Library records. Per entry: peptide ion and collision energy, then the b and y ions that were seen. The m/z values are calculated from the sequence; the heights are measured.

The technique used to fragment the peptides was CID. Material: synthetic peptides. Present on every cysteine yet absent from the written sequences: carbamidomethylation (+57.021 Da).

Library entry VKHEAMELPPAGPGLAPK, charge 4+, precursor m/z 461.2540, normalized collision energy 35
147.113=1 [y1+]
232.788=1 [b6+++]
244.166=7 [y2+]
283.158=1 [b5++]
291.684=99 [y6++]
315.203=12 [y3+]
320.195=58 [y7++]
345.848=24 [b9+++]
348.679=2 [b6++]
378.199=48 [b10+++]
401.878=31 [b11+++]
404.240=8 [y9++]
413.200=2 [b7++]
420.885=56 [b12+++]
428.287=9 [y4+]
452.766=20 [y10++]
453.236=4 [b13+++]
469.742=39 [b8++]
472.243=7 [b14+++]
485.308=25 [y5+]
509.308=2 [y11++]
509.938=13 [b15+++]
518.268=82 [b9++]
533.617=7 [b16+++]
538.948=2 [y16+++]
566.795=8 [b10++]
582.361=46 [y6+]
602.313=92 [b11++]
630.824=100 [b12++]
639.382=29 [y7+]
707.861=14 [b14++]
710.420=14 [y8+]
764.403=2 [b15++]
807.472=5 [y9+]
938.476=1 [b8+]

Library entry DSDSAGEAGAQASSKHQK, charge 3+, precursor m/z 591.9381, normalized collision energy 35
203.066=3 [b2+]
318.093=2 [b3+]
405.125=5 [b4+]
412.230=2 [y3+]
476.162=8 [b5+]
521.275=8 [y10++]
533.184=1 [b6+]
556.794=13 [y11++]
621.315=8 [y12++]
649.826=100 [y13++]
662.226=1 [b7+]
685.345=36 [y14++]
728.861=41 [y15++]
733.263=1 [b8+]
786.374=57 [y16++]

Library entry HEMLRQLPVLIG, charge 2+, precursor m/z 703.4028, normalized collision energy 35
267.109=1 [b2+]
398.149=1 [b3+]
454.742=2 [b7++]
498.329=7 [y5+]
503.269=5 [b8++]
511.233=2 [b4+]
552.803=25 [b9++]
570.352=2 [y10++]
609.345=100 [b10++]
611.413=5 [y6+]
634.873=1 [y11++]
665.887=96 [b11++]
667.334=7 [b5+]
795.393=2 [b6+]
895.572=2 [y8+]
908.477=15 [b7+]
1008.656=1 [y9+]
1104.598=4 [b9+]
1139.697=4 [y10+]
1217.682=3 [b10+]
1268.740=1 [y11+]

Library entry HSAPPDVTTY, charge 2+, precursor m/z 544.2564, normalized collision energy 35
182.081=27 [y1+]
283.129=41 [y2+]
384.177=32 [y3+]
403.196=9 [b8++]
453.719=100 [b9++]
483.245=5 [y4+]
605.268=9 [b6+]
704.336=64 [b7+]
792.377=9 [y7+]
805.384=59 [b8+]
906.432=50 [b9+]

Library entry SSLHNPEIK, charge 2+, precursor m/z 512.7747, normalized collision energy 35
147.113=4 [y1+]
175.071=3 [b2+]
260.197=61 [y2+]
270.132=9 [b5++]
288.155=1 [b3+]
369.201=56 [y6++]
383.180=3 [b7++]
389.239=3 [y3+]
425.214=26 [b4+]
425.743=62 [y7++]
439.722=1 [b8++]
469.259=13 [y8++]
486.292=53 [y4+]
539.257=38 [b5+]
600.335=62 [y5+]
636.310=1 [b6+]
737.394=58 [y6+]
765.353=100 [b7+]
850.478=12 [y7+]
878.437=33 [b8+]

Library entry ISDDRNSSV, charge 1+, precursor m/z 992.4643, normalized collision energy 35
562.294=42 [y5+]
587.278=6 [b5+]
677.321=100 [y6+]
701.321=4 [b6+]
788.353=2 [b7+]
792.348=5 [y7+]
875.385=6 [b8+]
879.380=2 [y8+]

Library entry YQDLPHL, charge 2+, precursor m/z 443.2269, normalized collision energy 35
269.161=3 [y2+]
292.129=47 [b2+]
361.695=4 [y6++]
366.214=16 [y3+]
377.680=22 [b6++]
407.156=12 [b3+]
479.298=9 [y4+]
520.240=4 [b4+]
594.325=100 [y5+]
722.383=5 [y6+]
754.352=5 [b6+]

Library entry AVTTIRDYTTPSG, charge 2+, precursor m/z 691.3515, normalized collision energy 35
260.124=39 [y3+]
361.172=12 [y4+]
462.219=3 [y5+]
486.292=2 [b5+]
555.775=2 [y10++]
561.793=2 [b10++]
606.299=8 [y11++]
610.320=2 [b11++]
625.283=2 [y6+]
642.393=7 [b6+]
653.836=12 [b12++]
655.833=4 [y12++]
740.310=3 [y7+]
757.420=3 [b7+]
896.411=10 [y8+]
920.484=11 [b8+]
1009.495=2 [y9+]
1021.531=22 [b9+]
1110.543=2 [y10+]
1122.579=100 [b10+]
1211.590=2 [y11+]